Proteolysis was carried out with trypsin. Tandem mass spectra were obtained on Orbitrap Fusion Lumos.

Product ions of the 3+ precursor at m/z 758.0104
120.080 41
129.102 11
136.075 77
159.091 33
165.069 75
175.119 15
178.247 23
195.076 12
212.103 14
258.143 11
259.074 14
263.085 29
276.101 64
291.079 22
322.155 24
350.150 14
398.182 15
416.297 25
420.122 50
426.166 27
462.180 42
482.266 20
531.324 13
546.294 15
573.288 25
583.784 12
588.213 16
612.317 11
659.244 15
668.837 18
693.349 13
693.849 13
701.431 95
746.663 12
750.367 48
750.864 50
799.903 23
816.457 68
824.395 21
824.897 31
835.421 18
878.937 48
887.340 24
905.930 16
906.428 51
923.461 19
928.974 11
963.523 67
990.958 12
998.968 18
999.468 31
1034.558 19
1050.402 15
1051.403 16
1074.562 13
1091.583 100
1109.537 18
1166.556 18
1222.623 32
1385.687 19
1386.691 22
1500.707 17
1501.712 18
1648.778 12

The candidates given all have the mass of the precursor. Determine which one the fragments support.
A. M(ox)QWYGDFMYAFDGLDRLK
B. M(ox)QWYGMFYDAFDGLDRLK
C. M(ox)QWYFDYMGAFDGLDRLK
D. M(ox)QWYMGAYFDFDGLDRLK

M(ox)QWYFDYMGAFDGLDRLK, listed as C. How many b and y ions match? 12 for A, 12 for B, 21 for C and 11 for D.

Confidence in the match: 0.99
Ions assigned:
120.080,Imm-F
129.102,y1-H2O
136.075,Imm-Y
159.091,Imm-W
212.103,b2-CH4SO
259.074,b2-NH3
276.101,b2
322.155,WY-CO internal
350.150,WY internal
398.182,b3-CH4SO
416.297,y3
426.166,YFD internal
462.180,b3
482.266,y8++
531.324,y4
546.294,y10++
693.349,y12++
693.849,y12++ isotope
701.431,y6
750.864,y13++
816.457,y7
824.395,y14++
824.897,y14++ isotope
887.340,b6
905.930,y15++
963.523,y8
998.968,y16++
999.468,y16++ isotope
1034.558,y9
1050.402,b7
1051.403,b7 isotope
1074.562,y10-NH3
1091.583,y10
1222.623,y11
1385.687,y12
1386.691,y12 isotope
1500.707,y13
1501.712,y13 isotope